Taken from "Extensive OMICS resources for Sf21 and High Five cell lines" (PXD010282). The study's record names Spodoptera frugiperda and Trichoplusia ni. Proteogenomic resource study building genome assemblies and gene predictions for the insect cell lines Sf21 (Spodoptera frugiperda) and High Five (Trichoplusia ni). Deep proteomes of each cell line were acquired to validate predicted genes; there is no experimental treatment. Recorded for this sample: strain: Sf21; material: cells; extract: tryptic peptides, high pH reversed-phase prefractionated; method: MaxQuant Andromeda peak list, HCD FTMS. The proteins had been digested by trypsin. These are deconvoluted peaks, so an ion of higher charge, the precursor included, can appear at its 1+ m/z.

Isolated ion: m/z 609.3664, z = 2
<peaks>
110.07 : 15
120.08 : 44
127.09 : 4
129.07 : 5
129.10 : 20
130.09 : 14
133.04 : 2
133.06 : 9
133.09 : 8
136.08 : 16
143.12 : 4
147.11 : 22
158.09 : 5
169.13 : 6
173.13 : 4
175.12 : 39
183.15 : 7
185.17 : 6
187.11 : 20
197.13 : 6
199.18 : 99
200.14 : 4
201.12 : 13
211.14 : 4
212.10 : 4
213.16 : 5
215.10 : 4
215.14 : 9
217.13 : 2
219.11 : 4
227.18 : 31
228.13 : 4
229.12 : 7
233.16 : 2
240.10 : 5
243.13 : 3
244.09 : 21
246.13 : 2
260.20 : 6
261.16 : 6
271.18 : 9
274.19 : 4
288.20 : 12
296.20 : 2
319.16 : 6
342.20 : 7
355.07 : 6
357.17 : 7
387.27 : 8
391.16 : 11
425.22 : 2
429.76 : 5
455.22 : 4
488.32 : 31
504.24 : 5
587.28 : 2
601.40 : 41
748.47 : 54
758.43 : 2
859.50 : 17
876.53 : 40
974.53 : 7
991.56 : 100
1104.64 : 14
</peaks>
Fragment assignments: 175.12 -> y1 | 288.20 -> y2 | 387.27 -> y3 | 488.32 -> y4 | 601.40 -> y5 | 748.47 -> y6 | 876.53 -> y7 | 991.56 -> y8 | 1104.64 -> y9 | 227.18 -> b2 | 342.20 -> b3 | 158.09 -> y1-NH3 | 271.18 -> y2-NH3 | 859.50 -> y7-NH3 | 429.76 -> y7-H2O^2 | 974.53 -> y8-NH3 | 199.18 -> a2 | 173.13 -> internal TV-CO | 185.17 -> internal VL-CO | 197.13 -> internal LT-H2O | 201.12 -> internal TV | 213.16 -> internal VL | 215.14 -> internal LT | 229.12 -> internal LD | 233.16 -> internal FL-CO | 244.09 -> internal DQ | 261.16 -> internal FL | 357.17 -> internal LDQ | 391.16 -> internal DQF | 504.24 -> internal LDQF | 120.08 -> immonium F
Rank 1: LLDQFLTVLR, confident
Modifications: none | Formula: C57H96N14O15 | Calculated monoisotopic mass: 1216.7180 Da | Precursor error: +0.2 ppm | Intensity explained: 75% | Residues whose order the peaks leave open: none